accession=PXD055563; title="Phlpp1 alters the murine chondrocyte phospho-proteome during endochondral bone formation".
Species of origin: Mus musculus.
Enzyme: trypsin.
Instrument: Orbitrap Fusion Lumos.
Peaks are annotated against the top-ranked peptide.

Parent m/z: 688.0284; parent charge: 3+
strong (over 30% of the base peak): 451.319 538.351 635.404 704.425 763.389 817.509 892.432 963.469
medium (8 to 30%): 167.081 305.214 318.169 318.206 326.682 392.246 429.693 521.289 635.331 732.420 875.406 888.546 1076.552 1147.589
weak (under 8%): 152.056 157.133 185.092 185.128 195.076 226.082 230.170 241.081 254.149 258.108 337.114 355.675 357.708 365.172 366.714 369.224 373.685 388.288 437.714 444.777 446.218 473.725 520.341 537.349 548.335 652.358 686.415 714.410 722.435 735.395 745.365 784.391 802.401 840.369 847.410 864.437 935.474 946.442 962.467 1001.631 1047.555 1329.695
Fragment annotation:
* 963.469 = b6
* 892.432 = b5
* 704.425 = y4-H3PO4
* 763.389 = b4
* 635.404 = y3
* 817.509 = y5-H3PO4
* 538.351 = y2
* 451.319 = y1
* 1076.552 = b7
* 635.331 = b3
* 875.406 = b5-NH3
* 521.289 = b2
* 1147.589 = b8
* 888.546 = y6-H3PO4
* 392.246 = b1
* 318.206 = y3^2
* 305.214 = tag ion
* 167.081 = internal PS-H2O
* 520.341 = y2-H2O
* 935.474 = a6
* 185.128 = internal AL
* 258.108 = internal QE
* 864.437 = a5
* 157.133 = internal AL-CO
* 444.777 = y6-H3PO4^2
* 1001.631 = y7-H3PO4
* 735.395 = a4
* 784.391 = y4-H2O
* 946.442 = b6-NH3
* 185.092 = internal PS
* 1329.695 = b10-H3PO4
* 802.401 = y4
Interpretation: (tmtpro)-SENQEALAIS(ph)PSK(tmtpro)
Reliability: firm, 99%
Modifications: a TMTpro tag on the N-terminus, phosphorylation on S10 and a TMTpro tag on K13 | Molecular formula: C73[13C]14H147N18[15N]4O32P | Precursor error: -0.3 ppm | Bonds covered: 12 of 12 | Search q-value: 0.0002 | Protein match: Putative Polycomb group protein ASXL2 (Asxl2, Q8BZ32) | Protein positions: 468-480 | Taxon: Mus musculus